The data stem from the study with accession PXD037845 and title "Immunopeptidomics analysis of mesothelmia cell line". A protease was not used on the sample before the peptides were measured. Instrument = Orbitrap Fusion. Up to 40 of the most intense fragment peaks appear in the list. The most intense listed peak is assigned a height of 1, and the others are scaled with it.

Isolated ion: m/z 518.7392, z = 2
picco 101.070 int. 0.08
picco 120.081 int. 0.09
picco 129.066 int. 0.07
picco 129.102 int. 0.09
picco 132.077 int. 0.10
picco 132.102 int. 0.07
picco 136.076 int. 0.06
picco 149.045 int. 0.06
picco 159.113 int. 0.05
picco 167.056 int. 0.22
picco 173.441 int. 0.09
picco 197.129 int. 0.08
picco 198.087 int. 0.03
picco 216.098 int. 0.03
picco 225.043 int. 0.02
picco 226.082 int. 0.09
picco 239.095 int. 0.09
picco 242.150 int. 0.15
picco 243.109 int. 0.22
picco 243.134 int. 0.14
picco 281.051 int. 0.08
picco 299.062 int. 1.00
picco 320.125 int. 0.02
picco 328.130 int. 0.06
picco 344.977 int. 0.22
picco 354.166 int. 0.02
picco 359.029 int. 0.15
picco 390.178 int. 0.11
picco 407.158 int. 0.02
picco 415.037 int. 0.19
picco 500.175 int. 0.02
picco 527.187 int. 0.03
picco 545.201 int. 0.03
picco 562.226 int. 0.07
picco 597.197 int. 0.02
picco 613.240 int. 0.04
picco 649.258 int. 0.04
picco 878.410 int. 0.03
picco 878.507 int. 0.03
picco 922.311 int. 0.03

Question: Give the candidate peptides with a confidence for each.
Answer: NQFGDSQQL - confident, 99%

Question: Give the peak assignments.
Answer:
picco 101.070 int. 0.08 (imm. Q)
picco 120.081 int. 0.09 (imm. F)
picco 129.066 int. 0.07 (?)
picco 129.102 int. 0.09 (?)
picco 132.077 int. 0.10 (?)
picco 132.102 int. 0.07 (y1)
picco 136.076 int. 0.06 (?)
picco 149.045 int. 0.06 (?)
picco 159.113 int. 0.05 (?)
picco 167.056 int. 0.22 (?)
picco 173.441 int. 0.09 (?)
picco 197.129 int. 0.08 (?)
picco 198.087 int. 0.03 (?)
picco 216.098 int. 0.03 (?)
picco 225.043 int. 0.02 (?)
picco 226.082 int. 0.09 (b2-17)
picco 239.095 int. 0.09 (?)
picco 242.150 int. 0.15 (y2-18)
picco 243.109 int. 0.22 (b2)
picco 243.134 int. 0.14 (y2-17)
picco 281.051 int. 0.08 (?)
picco 299.062 int. 1.00 (?)
picco 320.125 int. 0.02 (internal FGD)
picco 328.130 int. 0.06 (?)
picco 344.977 int. 0.22 (?)
picco 354.166 int. 0.02 (?)
picco 359.029 int. 0.15 (?)
picco 390.178 int. 0.11 (b3)
picco 407.158 int. 0.02 (internal FGDS)
picco 415.037 int. 0.19 (?)
picco 500.175 int. 0.02 (?)
picco 527.187 int. 0.03 (?)
picco 545.201 int. 0.03 (b5-17)
picco 562.226 int. 0.07 (b5)
picco 597.197 int. 0.02 (?)
picco 613.240 int. 0.04 (?)
picco 649.258 int. 0.04 (b6)
picco 878.410 int. 0.03 (?)
picco 878.507 int. 0.03 (?)
picco 922.311 int. 0.03 (?)

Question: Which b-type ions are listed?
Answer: b2, b3, b5 and b6.

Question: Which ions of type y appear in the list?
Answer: y1.

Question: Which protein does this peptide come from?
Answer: Dystonin (DST, Q03001), residues 7311 to 7319.

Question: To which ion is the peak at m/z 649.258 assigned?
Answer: You are looking at b6 at m/z 649.258, which corresponds to the first 6 residues (NQFGDS), charge 1+.